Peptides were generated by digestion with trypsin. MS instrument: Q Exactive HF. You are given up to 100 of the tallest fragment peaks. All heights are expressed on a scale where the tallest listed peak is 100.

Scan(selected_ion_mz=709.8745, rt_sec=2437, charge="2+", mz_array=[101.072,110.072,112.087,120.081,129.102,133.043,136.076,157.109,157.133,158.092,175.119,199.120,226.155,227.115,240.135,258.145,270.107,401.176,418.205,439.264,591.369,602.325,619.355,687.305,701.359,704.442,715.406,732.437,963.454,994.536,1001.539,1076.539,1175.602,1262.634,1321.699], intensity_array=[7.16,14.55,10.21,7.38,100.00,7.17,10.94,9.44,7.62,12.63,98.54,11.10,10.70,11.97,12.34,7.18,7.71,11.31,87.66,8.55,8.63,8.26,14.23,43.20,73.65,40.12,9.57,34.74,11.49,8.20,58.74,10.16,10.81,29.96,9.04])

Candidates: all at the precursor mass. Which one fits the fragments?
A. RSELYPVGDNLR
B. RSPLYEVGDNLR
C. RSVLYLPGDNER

C: RSVLYLPGDNER.

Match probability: 99%
Marked peaks:
immonium R-NH3 112.087
immonium Y 136.076
y1-H2O 157.109
y1-NH3 158.092
y1 175.119
b2-NH3 227.115
internal PGD 270.107
y3-NH3 401.176
y3 418.205
b4-NH3 439.264
b5-NH3 602.325
b5 619.355
y6 687.305
precursor-NH3(2+) 701.359
a6 704.442
b6-NH3 715.406
b6 732.437
y8 963.454
b9 1001.539
y9 1076.539
y10 1175.602
y11 1262.634